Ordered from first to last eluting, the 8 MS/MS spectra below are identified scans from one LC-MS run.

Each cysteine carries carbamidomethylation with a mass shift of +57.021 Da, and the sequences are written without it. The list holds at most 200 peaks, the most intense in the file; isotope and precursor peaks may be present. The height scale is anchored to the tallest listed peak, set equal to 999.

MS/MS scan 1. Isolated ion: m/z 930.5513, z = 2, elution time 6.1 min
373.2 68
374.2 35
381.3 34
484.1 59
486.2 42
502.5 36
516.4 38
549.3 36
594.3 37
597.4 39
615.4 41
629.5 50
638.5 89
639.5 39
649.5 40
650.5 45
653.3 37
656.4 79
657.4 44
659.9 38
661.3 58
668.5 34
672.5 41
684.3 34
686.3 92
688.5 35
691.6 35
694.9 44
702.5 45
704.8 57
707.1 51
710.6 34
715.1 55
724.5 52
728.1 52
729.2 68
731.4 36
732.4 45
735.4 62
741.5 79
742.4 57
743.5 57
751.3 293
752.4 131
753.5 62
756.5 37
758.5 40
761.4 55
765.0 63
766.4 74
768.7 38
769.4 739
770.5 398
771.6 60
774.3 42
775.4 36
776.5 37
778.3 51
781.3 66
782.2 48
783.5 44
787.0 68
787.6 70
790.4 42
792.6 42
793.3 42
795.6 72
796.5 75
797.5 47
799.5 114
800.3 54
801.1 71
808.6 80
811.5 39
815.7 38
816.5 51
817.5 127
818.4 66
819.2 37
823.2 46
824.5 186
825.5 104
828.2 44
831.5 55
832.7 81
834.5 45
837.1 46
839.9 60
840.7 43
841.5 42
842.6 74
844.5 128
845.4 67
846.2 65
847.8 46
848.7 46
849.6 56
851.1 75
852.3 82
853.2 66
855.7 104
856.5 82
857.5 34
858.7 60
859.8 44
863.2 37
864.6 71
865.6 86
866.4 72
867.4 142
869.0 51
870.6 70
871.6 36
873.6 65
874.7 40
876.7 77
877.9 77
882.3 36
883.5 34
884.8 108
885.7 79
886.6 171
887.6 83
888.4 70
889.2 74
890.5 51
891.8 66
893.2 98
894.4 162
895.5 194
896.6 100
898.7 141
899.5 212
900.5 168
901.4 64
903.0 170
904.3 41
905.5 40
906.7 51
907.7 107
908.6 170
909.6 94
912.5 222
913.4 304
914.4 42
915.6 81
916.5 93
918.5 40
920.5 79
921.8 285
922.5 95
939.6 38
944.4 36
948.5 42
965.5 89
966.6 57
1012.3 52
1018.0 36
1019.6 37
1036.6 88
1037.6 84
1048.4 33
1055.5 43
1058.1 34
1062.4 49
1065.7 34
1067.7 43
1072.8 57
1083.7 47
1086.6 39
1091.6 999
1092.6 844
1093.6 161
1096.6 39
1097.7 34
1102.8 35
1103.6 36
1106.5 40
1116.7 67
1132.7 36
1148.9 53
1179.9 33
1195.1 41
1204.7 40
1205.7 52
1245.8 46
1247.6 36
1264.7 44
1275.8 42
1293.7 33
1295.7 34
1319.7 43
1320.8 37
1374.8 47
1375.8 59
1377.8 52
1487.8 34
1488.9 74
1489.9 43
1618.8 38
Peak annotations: 1091.6 [y11+], 1092.6 [y11+ 13C], 769.4 [b8+], 770.5 [b8+ 13C], 751.3 [b8-H2O+], 921.8 [precursor-H2O++], 895.5 [y9+], 824.5 [y8+], 752.4 [b8-H2O+ 13C], 825.5 [y8+ 13C], 896.6 [y9+ 13C], 638.5 [b7-H2O+], 965.5 [b10+], 1036.6 [b11+], 656.4 [b7+], 741.5 [a8+], 373.2 [y4+], 966.6 [b10+ 13C], 1374.8 [b14+], 657.4 [b7+ 13C], 1275.8 [y13+], 486.2 [y5+], 639.5 [b7-H2O+ 13C], 1487.8 [b15+]
Sequence: EGLLATAIPVAPLQLPLSG [90%]
Chemical formula: C86H146N20O25
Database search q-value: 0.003
Stretches of unproven order: E1-T6, P9-V10, P12-Q14, P16-G19

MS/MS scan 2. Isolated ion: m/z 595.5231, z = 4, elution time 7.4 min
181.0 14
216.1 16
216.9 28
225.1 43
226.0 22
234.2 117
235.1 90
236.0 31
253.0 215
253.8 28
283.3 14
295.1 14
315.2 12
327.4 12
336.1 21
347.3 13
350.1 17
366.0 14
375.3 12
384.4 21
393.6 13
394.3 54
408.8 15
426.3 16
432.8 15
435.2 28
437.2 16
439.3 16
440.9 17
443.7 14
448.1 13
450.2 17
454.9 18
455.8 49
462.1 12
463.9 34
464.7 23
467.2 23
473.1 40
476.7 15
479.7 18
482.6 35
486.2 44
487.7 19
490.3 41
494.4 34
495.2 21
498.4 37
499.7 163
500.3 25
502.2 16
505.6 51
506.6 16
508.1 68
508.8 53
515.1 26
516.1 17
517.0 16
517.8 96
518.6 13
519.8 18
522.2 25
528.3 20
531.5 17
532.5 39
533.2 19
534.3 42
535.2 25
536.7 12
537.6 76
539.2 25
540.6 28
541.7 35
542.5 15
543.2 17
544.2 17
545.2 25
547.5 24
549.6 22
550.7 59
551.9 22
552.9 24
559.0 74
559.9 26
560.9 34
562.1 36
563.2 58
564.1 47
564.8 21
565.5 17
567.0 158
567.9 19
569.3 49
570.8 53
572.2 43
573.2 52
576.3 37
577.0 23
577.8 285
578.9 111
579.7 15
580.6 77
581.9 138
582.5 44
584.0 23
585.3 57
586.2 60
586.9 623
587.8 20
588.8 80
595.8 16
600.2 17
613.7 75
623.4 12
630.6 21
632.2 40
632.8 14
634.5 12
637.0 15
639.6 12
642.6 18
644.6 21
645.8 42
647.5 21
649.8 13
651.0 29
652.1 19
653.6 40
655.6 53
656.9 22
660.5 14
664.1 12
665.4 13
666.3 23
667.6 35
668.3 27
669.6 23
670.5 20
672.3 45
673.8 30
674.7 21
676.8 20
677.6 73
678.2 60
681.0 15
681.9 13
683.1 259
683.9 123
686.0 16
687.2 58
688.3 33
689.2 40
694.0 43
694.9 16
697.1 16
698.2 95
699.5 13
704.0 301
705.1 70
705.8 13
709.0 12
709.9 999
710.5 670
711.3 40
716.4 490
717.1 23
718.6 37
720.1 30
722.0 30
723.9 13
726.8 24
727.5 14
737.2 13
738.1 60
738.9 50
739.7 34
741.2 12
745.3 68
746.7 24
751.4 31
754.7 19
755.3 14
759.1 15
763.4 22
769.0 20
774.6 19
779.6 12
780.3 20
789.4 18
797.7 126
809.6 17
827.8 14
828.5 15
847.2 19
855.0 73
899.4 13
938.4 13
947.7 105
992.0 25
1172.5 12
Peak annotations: 586.9 [y5+], 716.4 [b19+++], 683.1 [y12++], 253.0 [b2+], 797.7 [y14++], 234.2 [y2+], 534.3 [b5+], 587.8 [y5+ 13C]
Sequence: DHPPSHDTQPGEHQKTHTDSK [99%]
Chemical formula: C98H147N33O37
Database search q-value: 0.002
Stretches of unproven order: D1-H2, P3-S5, H6-D7, T8-Q9, P10-T16, H17-D19, S20-K21

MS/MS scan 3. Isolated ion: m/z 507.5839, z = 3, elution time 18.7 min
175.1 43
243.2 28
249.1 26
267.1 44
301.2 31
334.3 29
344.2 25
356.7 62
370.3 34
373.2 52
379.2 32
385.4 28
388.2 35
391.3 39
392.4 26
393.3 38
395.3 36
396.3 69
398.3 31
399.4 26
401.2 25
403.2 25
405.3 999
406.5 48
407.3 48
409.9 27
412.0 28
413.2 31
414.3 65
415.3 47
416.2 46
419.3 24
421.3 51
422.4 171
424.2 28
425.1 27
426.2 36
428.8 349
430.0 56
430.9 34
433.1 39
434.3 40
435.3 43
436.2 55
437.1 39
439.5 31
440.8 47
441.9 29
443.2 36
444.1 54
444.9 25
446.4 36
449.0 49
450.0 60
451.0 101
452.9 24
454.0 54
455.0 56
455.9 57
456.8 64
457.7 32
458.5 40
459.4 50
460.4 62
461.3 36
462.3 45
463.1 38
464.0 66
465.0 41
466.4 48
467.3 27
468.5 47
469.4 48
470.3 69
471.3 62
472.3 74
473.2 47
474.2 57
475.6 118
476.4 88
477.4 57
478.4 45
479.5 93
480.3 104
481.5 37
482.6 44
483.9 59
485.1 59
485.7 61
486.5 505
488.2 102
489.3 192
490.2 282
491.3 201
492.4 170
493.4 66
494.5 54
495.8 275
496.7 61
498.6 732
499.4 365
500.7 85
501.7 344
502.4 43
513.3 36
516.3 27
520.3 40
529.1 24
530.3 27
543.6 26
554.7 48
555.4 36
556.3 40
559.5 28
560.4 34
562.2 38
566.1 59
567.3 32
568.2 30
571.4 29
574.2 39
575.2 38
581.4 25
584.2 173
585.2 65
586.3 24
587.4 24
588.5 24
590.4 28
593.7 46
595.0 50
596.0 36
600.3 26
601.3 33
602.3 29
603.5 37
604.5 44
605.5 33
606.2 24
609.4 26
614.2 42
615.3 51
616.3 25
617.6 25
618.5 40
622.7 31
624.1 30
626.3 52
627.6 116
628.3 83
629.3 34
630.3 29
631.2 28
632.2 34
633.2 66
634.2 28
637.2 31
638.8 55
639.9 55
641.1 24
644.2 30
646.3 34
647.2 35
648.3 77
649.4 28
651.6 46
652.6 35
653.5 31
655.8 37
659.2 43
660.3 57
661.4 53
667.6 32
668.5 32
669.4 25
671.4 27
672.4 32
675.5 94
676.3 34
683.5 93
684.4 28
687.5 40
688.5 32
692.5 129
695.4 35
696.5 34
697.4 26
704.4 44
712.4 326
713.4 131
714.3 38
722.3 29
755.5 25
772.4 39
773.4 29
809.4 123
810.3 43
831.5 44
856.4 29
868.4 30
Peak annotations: 405.3 [y7++ or b7++], 501.7 [precursor-H2O+++], 712.4 [y6+ or b6+], 495.8 [y9-H2O++], 584.2 [b5+], 692.5 [y12++], 809.4 [y7+ or b7+], 683.5 [b12++ or y12-H2O++], 585.2 [b5+ 13C], 615.3 [y5+], 267.1 [b2+], 516.3 [y4+], 616.3 [y5+ 13C]
Sequence: HEM[+15.9949]VAKPPVICSH [99%]
Chemical formula: C65H105N19O19S2
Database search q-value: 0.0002
Stretches of unproven order: M3-A5, K6-P8, I10-H13

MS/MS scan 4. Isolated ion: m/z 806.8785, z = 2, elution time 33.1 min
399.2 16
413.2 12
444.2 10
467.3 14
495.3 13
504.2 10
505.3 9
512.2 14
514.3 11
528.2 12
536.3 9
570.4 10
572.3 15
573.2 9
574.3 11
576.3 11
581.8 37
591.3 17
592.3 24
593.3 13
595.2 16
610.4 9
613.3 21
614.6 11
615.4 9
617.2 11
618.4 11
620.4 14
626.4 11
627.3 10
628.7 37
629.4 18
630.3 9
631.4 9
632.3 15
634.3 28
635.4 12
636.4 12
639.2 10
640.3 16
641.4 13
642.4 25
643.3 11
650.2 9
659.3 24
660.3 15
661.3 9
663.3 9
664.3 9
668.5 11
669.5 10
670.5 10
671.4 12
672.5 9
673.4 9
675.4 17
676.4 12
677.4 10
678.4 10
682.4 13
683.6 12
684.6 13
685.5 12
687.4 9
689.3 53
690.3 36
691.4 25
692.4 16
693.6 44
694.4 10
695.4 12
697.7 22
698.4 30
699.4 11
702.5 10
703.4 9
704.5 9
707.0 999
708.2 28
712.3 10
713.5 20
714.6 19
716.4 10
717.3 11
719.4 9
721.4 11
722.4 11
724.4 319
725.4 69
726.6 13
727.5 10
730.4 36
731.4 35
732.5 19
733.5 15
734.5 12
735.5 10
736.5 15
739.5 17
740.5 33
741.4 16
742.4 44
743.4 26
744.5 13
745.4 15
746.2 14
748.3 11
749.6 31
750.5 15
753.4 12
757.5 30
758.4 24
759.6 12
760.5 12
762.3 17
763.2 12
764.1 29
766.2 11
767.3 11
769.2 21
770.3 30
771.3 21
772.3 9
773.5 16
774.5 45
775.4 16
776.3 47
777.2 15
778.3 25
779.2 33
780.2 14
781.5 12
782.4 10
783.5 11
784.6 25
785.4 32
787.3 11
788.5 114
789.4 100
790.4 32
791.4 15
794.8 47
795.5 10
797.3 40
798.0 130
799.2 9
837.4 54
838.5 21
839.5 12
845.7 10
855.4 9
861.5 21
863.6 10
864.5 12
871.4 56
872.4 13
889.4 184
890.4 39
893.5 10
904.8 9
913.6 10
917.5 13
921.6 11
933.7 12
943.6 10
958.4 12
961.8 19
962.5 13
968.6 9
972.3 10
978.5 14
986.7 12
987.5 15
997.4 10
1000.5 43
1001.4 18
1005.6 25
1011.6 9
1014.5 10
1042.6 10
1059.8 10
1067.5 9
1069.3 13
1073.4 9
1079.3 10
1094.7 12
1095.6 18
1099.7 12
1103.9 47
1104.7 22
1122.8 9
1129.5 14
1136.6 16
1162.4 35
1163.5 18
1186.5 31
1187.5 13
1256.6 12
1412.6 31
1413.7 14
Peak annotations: 707.0 [y12++], 724.4 [y6+], 889.4 [b8+], 798.0 [precursor-H2O++], 725.4 [y6+ 13C], 871.4 [b8-H2O+], 837.4 [y7+], 776.3 [b7+], 1000.5 [y8+], 890.4 [b8+ 13C], 1186.5 [y10+], 1412.6 [y12+], 613.3 [b6+], 861.5 [a8+], 838.5 [y7+ 13C], 1001.4 [y8+ 13C], 777.2 [b7+ 13C], 1413.7 [y12+ 13C], 1187.5 [y10+ 13C], 872.4 [b8-H2O+ 13C]
Sequence: VTPEGEYIPLDHQD [99%]
Chemical formula: C71H105N17O26
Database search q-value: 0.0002
Stretches of unproven order: V1-T2, P3-E4, G5-E6, P9-D14

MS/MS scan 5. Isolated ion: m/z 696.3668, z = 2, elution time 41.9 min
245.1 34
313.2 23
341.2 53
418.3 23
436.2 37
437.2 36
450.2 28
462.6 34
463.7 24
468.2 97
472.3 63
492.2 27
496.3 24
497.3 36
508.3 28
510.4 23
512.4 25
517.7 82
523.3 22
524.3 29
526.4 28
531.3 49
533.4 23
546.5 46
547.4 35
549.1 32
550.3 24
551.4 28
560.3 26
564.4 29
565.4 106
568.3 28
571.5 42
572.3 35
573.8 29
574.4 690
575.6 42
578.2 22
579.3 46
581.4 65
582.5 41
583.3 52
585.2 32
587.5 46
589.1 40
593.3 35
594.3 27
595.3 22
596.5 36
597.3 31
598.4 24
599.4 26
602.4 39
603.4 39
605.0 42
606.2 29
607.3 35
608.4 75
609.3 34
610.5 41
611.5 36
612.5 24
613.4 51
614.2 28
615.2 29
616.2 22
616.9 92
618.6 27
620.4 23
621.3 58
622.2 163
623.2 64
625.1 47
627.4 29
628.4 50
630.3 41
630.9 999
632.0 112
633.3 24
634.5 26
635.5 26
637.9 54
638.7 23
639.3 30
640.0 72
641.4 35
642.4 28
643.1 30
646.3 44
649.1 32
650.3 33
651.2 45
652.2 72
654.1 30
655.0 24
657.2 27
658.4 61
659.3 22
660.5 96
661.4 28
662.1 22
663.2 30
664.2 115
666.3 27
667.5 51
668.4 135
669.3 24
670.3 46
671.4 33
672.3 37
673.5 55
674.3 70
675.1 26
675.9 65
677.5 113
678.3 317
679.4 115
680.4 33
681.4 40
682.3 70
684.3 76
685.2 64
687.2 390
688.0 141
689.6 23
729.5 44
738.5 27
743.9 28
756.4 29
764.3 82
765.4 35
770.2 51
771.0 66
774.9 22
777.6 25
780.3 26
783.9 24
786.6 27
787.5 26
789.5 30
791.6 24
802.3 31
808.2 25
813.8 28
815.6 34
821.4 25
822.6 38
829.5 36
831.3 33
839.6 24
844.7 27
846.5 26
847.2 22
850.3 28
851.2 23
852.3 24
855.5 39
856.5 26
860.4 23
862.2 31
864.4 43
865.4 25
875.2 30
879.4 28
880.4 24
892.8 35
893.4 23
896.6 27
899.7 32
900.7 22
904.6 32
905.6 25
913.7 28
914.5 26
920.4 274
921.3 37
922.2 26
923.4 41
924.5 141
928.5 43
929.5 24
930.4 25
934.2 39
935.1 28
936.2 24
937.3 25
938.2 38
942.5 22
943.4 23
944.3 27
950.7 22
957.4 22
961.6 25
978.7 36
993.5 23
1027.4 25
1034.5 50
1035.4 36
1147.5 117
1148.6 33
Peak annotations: 630.9 [b12++], 574.4 [b11++], 687.2 [precursor-H2O++], 920.4 [b9+], 924.5 [y9+], 1147.5 [b11+], 565.4 [b5+ or b11-H2O++], 468.2 [b4+], 517.7 [b10++], 764.3 [b7+], 472.3 [y4+], 1034.5 [b10+], 628.4 [y6+], 921.3 [b9+ 13C], 1035.4 [b10+ 13C], 765.4 [b7+ 13C], 245.1 [y2+], 1148.6 [b11+ 13C], 450.2 [b4-H2O+], 821.4 [b8+]
Sequence: NHSEPQAGVNLLL [99%]
Chemical formula: C60H98N18O20
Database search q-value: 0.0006
Stretches of unproven order: N1-E4, P5-A7

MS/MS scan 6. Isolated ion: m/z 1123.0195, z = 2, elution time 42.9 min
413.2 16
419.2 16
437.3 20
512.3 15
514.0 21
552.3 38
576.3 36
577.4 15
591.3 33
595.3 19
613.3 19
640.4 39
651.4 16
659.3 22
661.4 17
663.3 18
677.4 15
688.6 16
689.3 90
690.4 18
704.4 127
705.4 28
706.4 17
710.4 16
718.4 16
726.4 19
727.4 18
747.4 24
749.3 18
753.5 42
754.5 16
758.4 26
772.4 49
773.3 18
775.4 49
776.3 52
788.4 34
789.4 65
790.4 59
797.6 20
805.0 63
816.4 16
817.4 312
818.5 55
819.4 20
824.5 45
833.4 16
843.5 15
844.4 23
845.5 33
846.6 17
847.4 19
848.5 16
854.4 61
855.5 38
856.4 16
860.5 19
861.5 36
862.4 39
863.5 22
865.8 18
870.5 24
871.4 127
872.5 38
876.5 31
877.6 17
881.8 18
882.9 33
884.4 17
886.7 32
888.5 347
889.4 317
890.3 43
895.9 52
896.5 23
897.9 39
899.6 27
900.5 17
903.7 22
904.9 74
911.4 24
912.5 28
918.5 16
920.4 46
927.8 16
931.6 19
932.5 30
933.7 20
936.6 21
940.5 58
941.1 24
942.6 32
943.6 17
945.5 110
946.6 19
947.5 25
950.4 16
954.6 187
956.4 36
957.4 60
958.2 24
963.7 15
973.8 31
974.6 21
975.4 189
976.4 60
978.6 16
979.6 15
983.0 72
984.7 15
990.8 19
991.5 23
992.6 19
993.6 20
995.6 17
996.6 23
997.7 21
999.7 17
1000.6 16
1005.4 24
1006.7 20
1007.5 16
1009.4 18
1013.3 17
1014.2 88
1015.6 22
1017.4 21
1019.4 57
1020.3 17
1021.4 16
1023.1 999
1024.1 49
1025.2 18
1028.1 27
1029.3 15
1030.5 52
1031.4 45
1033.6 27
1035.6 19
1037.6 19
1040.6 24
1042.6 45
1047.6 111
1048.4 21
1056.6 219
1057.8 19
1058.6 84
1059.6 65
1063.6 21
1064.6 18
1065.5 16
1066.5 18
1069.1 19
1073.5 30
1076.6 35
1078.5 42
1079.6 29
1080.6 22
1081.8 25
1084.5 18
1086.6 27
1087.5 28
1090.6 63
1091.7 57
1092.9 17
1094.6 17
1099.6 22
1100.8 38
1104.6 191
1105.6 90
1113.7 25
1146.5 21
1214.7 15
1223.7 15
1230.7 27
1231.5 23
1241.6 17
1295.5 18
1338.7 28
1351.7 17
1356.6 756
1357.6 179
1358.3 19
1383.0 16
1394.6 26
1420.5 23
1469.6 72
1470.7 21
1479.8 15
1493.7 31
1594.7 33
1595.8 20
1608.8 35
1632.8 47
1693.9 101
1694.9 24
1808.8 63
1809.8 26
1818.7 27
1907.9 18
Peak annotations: 1023.1 [y18++], 1356.6 [y12+], 1056.6 [b19++], 954.6 [b17++], 1357.6 [y12+ 13C], 871.4 [b8-H2O+], 1047.6 [b19-H2O++], 945.5 [b17-H2O++], 1693.9 [b15+], 1014.2 [y18-H2O++ or y9-NH3+], 1469.6 [y13+], 1808.8 [b16+], 776.3 [b7+], 1632.8 [y14+], 552.3 [y5+], 872.5 [b8-H2O+ 13C], 861.5 [a8+], 1594.7 [b14+], 1818.7 [y16+], 758.4 [b7-H2O+], 1809.8 [b16+ 13C], 1694.9 [b15+ 13C], 1099.6 [b10+], 1146.5 [y10+], 1470.7 [y13+ 13C], 1595.8 [b14+ 13C]
Sequence: VTPEGEYIPLDHQDVDVGFD [99%]
Chemical formula: C100H145N23O36
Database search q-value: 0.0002
Stretches of unproven order: V1-T2, P3-E4, G5-E6, P9-L10, D11-D14, G18-F19

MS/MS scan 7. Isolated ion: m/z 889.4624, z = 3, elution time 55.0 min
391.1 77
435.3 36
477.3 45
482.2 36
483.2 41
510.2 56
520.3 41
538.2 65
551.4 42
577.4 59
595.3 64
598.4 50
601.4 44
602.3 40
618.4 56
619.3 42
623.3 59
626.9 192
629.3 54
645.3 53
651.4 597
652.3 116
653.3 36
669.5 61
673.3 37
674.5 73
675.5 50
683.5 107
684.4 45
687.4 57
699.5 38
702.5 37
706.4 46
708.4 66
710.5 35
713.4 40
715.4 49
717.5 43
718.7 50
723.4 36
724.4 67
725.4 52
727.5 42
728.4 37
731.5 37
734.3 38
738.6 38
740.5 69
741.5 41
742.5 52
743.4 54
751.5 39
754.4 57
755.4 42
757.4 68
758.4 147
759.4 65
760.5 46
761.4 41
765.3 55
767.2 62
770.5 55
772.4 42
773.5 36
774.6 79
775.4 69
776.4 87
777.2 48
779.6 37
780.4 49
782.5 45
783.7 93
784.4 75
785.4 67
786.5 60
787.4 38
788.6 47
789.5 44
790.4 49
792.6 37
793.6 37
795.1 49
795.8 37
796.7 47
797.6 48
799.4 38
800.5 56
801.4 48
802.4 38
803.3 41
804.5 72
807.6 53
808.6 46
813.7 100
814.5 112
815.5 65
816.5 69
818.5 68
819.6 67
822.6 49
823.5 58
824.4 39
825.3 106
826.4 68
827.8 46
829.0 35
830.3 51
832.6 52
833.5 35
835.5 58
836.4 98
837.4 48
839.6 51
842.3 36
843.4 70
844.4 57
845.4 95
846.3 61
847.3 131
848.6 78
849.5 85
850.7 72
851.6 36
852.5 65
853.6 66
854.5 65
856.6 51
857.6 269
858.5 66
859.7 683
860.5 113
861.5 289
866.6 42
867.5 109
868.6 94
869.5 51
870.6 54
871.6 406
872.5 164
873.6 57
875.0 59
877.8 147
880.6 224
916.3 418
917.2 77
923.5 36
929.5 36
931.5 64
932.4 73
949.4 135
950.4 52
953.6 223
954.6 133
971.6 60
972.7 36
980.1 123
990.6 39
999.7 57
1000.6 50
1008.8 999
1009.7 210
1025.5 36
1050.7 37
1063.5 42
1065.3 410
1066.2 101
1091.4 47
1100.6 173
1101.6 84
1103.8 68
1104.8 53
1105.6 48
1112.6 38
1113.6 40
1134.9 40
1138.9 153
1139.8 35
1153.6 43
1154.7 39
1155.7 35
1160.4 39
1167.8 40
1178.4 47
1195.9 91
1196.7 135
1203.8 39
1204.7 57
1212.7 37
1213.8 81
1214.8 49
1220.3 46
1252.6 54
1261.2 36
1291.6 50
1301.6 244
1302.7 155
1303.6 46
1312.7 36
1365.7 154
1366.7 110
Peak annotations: 1008.8 [y19++], 859.7 [y16++], 651.4 [b5+], 916.3 [y17++], 1065.3 [y20++], 857.6 [b15++], 953.6 [y9+], 1100.6 [y10+], 1138.9 [y21++], 949.4 [b8+], 954.6 [y9+ 13C], 980.1 [y18++], 652.3 [b5+ 13C], 836.4 [b7+], 1101.6 [y10+ 13C], 1213.8 [y11+], 391.1 [b3+], 538.2 [b4+], 950.4 [b8+ 13C], 856.6 [y8+], 1214.8 [y11+ 13C], 837.4 [b7+ 13C]
Sequence: CDDFLGQLPNGHVLFPLNLQLGAK [99%]
Chemical formula: C121H188N32O34S
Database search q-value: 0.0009
Stretches of unproven order: C1-D3, P9-V13, L17-K24

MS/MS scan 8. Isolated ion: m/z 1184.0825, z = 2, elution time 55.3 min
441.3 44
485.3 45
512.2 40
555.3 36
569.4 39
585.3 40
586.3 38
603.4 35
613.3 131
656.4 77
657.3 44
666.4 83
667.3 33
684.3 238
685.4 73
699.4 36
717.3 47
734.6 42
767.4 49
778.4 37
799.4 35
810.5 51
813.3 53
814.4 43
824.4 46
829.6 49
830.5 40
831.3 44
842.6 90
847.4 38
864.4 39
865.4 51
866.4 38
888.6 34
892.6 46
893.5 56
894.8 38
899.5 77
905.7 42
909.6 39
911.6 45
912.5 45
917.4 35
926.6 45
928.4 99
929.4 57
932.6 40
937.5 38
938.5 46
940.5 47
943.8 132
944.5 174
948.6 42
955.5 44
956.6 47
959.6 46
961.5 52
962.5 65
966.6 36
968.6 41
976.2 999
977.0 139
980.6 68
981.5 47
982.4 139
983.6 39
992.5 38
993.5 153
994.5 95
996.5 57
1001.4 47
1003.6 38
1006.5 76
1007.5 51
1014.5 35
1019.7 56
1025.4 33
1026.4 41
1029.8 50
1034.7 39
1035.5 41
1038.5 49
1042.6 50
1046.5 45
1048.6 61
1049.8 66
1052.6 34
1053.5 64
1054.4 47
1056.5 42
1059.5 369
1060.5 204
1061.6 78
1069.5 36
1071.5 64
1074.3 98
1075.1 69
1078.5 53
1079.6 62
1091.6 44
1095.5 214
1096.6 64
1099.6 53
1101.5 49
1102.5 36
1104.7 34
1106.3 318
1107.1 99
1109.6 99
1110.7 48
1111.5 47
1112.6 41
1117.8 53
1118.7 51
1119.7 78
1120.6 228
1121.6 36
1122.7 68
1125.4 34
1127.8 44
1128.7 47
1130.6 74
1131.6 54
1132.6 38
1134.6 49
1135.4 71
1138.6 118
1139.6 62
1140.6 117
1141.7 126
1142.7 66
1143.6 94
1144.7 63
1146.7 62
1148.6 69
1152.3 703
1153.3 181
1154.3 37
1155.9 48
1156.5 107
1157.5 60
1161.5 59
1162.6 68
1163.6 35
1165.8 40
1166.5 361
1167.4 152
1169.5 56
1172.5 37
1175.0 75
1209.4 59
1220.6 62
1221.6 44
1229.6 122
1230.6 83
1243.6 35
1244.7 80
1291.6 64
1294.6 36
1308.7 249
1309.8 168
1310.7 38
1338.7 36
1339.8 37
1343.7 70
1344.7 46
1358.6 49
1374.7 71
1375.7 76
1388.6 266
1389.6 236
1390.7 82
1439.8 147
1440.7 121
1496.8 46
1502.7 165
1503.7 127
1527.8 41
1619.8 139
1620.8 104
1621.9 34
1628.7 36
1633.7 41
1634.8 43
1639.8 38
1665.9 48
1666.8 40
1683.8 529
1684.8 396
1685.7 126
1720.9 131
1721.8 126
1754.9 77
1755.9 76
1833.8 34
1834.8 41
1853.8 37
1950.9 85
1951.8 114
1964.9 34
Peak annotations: 1059.5 [b10-NH3+], 1106.3 [y10+ or y20++], 1388.6 [y13+], 684.3 [y7-H2O+], 1389.6 [y13+ 13C], 1060.5 [b10-NH3+ 13C], 1502.7 [y14+], 993.5 [y9+], 1720.9 [y16+], 1503.7 [y14+ 13C], 1721.8 [y16+ 13C], 994.5 [y9+ 13C], 1244.7 [b12-NH3+], 1375.7 [b13+ 13C], 1130.6 [b11-NH3+], 685.4 [y7-H2O+ 13C], 1374.7 [b13+], 962.5 [b9-NH3+], 1291.6 [y12+], 1220.6 [y11+], 1048.6 [a10+], 1131.6 [b11-NH3+ 13C], 961.5 [b9-H2O+], 865.4 [b8+], 1665.9 [b15+], 1221.6 [y11+ 13C], 1634.8 [y15+ 13C], 1633.7 [y15+], 1834.8 [y17+ 13C], 1666.8 [b15+ 13C], 847.4 [b8-H2O+], 555.3 [y6+], 1243.6 [b12-H2O+], 1833.8 [y17+], 1964.9 [b18-H2O+]
Sequence: VGLYTISMNPANIYQFAVGGHD [90%]
Chemical formula: C107H159N27O32S
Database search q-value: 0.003
Stretches of unproven order: V1-T5, N12-I13, Y14-Q15, A17-D22

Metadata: Synthetic tryptic peptide pools, 1 h LC gradient, Orbitrap Fusion Lumos, DDA with HCD, ion trap CID, ETD fragmentation methods. Sample details: run type: standard; material: synthetic tryptic peptide pool. Fragmentation by CID. Expect fragment mass errors of up to 0.5 m/z. The sample consists of synthetic peptides.